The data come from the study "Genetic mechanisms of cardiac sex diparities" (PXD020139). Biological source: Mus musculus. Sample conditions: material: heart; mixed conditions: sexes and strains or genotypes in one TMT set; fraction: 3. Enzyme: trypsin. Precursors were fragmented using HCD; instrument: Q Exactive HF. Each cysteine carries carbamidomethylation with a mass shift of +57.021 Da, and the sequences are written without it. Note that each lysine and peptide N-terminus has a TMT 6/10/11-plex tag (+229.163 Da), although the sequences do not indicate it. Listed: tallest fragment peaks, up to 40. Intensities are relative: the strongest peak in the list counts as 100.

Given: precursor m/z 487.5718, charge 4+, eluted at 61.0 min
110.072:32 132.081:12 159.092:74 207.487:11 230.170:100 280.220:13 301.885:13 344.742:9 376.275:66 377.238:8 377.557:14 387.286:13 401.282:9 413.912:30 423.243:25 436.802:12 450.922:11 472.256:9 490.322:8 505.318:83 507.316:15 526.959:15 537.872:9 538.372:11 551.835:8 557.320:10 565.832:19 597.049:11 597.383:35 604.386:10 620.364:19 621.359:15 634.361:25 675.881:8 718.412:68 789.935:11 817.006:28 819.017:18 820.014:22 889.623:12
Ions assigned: {"y1": 376.275, "y2": 507.316, "y3": 621.359, "y4": 718.412, "b2²⁺": 344.742, "b3²⁺": 401.282, "b4²⁺": 436.802, "whole tag": 230.170}
Assignment: KTLAKPNMK (secure, 99%)
Elemental formula: C77[13C]16H163N17[15N]4O20S | Precursor mass error: +3.0 ppm | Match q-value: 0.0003 | Protein match: Trifunctional enzyme subunit beta, mitochondrial (Hadhb, Q99JY0) | Protein positions: 45-53